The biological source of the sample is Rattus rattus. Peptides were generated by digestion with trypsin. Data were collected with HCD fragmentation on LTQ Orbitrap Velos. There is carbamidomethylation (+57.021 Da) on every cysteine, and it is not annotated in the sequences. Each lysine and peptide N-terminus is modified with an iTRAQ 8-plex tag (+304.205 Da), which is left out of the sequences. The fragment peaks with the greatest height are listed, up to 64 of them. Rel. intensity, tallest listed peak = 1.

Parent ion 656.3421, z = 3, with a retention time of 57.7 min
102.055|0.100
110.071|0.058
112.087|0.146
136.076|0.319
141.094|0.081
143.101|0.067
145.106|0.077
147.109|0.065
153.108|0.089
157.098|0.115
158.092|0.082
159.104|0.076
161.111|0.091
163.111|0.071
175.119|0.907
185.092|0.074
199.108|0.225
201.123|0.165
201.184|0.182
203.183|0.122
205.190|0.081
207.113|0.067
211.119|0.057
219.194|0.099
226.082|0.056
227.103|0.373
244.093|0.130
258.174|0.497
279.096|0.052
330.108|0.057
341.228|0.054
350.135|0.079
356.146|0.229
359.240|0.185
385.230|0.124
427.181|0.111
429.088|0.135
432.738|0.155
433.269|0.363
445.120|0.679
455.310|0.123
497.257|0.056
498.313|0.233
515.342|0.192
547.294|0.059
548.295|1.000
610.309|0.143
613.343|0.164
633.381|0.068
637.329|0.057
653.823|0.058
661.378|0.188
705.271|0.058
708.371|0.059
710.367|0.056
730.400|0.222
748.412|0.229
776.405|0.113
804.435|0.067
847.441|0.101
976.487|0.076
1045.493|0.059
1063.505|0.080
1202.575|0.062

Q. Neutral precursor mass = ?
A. By the relation M = (m/z − 1.00728) × 3, M is 1966.004 Da.

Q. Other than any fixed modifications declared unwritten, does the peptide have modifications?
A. No, there is none to report.

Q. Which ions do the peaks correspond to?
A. y1 +R at 175.119 | y4 +LAR at 515.342 | y4^2 at 258.174 | y7^2 +AYD at 432.738 | y8^2 +E at 497.257 | y10^2 +PE at 610.309 | y11^2 +S at 653.823 | y12^2 +L at 710.367 | b1 +Q at 433.269 | b2 +D at 548.295 | b3 +L at 661.378 | b4 +S at 748.412 | y1-17 at 158.092 | y3-17 at 385.230 | y4-17 at 498.313 | y5-17 at 613.343 | y6-17 at 776.405 | y7-17 at 847.441 | y8-17 at 976.487 | y10-17 at 1202.575 | b4-18 at 730.400 | a3 at 633.381 | int SP-28 at 157.098 | int SP at 185.092 | int PE-28 at 199.108 | int LS at 201.123 | int PE at 227.103 | int YD at 279.096 | int LAR at 341.228 | int AYD at 350.135 | int PEE at 356.146 | int PEEA at 427.181 | int PEEAYD at 705.271 | imm E at 102.055 | imm R-17 at 112.087 | imm Y at 136.076

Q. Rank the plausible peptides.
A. QDLSPEEAYDLARR
Certainty: confident

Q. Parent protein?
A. Proteasome subunit beta type-8 (Psmb8, P28064, Rattus norvegicus), residues 217 to 230.

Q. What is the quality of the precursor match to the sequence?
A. -0.9 ppm, based on a calculated m/z of 656.3427.

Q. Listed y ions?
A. y1, y4, y7, y8, y10, y11 and y12.

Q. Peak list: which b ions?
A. b1, b2, b3 and b4.